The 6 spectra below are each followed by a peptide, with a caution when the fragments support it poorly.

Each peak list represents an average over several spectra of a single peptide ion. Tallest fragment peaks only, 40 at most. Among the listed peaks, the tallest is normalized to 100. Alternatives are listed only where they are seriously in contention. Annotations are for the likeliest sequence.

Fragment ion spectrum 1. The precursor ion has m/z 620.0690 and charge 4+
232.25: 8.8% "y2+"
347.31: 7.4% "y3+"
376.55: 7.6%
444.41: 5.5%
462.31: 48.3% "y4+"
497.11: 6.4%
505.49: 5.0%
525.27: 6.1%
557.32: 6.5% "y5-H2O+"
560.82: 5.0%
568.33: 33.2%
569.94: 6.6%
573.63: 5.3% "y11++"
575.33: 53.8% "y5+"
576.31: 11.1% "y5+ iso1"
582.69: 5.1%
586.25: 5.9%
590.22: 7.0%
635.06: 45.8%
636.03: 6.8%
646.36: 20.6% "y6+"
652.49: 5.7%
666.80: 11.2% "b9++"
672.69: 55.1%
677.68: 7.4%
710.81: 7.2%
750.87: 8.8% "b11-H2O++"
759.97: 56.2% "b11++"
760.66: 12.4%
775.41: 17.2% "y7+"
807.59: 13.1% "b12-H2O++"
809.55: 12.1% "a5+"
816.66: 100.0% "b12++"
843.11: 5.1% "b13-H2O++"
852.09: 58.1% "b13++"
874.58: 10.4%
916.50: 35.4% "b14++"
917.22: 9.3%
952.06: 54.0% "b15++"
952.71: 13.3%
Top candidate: (+229.16)-LYMEARPLEEGLAEAIDDGR 0.99
Monoisotopic mass: 2476.2471 Da

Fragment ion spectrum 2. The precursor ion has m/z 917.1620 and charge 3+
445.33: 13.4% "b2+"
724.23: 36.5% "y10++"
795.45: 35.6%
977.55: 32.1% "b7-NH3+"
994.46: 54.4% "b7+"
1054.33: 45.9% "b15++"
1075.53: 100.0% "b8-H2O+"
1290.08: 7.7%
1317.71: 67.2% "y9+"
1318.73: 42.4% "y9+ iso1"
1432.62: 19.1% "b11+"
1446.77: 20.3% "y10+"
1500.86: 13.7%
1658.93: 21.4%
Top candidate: (+229.16)-SQADYISVPIEGPYK(+229.16)PAHYR 0.90
Monoisotopic mass: 2748.4641 Da

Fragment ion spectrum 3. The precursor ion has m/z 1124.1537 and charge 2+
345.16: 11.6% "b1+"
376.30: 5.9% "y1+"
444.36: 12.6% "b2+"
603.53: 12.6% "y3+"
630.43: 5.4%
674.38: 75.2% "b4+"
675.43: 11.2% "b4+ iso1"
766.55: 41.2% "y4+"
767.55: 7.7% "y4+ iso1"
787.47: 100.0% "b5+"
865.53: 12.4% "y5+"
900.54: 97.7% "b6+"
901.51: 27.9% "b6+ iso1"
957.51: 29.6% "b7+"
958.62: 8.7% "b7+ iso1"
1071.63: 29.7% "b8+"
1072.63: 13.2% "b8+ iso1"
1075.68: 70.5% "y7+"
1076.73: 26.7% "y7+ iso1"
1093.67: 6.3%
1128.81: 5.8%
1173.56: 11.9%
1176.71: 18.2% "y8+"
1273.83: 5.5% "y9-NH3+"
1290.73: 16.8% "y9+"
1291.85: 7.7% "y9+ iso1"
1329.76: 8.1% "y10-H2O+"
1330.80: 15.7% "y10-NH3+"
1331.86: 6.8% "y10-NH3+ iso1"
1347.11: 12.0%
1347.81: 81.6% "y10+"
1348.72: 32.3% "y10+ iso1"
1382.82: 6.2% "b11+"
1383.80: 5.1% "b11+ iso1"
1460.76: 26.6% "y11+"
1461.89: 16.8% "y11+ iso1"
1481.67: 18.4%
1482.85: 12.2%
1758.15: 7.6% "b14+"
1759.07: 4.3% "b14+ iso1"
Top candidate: (+229.16)-DVTELIGNTPLVYLNK(+229.16) 0.99
Monoisotopic mass: 2246.2928 Da
Source protein: Cysteine synthase (P80608)

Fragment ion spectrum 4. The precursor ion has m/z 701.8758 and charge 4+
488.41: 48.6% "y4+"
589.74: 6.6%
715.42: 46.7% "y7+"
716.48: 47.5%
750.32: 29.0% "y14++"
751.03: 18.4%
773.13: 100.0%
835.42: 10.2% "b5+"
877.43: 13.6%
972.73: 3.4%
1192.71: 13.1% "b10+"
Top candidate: (+229.16)-ITDEFTGAGAIGQVC(+57.02)QVIGAVVDVR 0.60 / something unlisted 0.40

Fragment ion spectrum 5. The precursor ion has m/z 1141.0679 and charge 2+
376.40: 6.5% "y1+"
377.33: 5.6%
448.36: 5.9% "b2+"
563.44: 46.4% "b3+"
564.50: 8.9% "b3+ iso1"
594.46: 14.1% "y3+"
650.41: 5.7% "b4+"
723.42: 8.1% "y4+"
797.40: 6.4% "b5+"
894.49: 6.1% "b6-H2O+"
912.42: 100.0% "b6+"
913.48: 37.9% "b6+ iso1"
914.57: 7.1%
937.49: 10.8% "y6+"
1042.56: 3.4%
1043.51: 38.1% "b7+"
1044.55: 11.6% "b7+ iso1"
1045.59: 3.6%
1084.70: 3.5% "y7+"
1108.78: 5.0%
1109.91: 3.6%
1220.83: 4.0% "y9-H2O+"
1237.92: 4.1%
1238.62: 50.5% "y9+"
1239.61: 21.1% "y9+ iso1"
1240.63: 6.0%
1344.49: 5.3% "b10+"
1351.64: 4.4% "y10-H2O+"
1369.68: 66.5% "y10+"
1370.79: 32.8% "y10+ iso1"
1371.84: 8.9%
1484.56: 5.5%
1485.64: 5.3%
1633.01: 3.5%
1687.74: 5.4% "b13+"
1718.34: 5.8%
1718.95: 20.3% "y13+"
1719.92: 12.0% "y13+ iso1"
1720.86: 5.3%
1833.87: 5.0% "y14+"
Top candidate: (+229.16)-FADSFDMPGFTLESMK(+229.16) 0.99
Monoisotopic mass: 2280.1212 Da

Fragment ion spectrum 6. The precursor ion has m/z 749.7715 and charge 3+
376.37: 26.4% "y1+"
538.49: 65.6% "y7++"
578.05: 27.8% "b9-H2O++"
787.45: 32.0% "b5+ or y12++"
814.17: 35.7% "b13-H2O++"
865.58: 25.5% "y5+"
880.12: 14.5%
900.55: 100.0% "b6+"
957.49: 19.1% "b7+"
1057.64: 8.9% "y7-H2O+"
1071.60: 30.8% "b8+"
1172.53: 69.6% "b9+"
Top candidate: (+229.16)-DVTELIGNTPLVYLNK(+229.16) 0.90
Monoisotopic mass: 2246.2928 Da
Source protein: Cysteine synthase (P80608)

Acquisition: Species sampled: Zea mays. Fragmentation mode: CID. Expect fragment mass errors of up to 0.5 m/z.